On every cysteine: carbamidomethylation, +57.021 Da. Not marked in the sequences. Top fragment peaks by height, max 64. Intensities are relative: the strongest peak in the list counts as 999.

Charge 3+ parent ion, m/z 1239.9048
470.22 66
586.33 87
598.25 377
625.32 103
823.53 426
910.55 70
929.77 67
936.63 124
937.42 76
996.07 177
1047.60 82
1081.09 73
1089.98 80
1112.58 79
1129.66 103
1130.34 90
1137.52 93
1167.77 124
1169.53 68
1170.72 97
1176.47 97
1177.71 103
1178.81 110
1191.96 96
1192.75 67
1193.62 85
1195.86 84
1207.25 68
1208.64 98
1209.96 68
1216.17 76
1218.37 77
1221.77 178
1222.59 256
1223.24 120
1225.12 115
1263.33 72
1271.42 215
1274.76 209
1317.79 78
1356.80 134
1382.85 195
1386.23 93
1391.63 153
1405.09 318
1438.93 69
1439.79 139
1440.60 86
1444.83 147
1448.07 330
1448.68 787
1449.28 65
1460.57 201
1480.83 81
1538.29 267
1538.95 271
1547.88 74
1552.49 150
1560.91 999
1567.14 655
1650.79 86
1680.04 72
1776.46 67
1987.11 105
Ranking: unassigned

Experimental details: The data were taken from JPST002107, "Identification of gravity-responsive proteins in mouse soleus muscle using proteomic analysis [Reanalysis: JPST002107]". Species: Mus musculus. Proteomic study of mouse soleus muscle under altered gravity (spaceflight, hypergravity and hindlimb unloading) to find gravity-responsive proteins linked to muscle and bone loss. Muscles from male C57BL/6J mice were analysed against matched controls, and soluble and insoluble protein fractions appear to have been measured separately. Proteins were subjected to digestion with trypsin. Which instrument? LTQ Orbitrap Elite. Fragment m/z values are accurate only to about 0.5.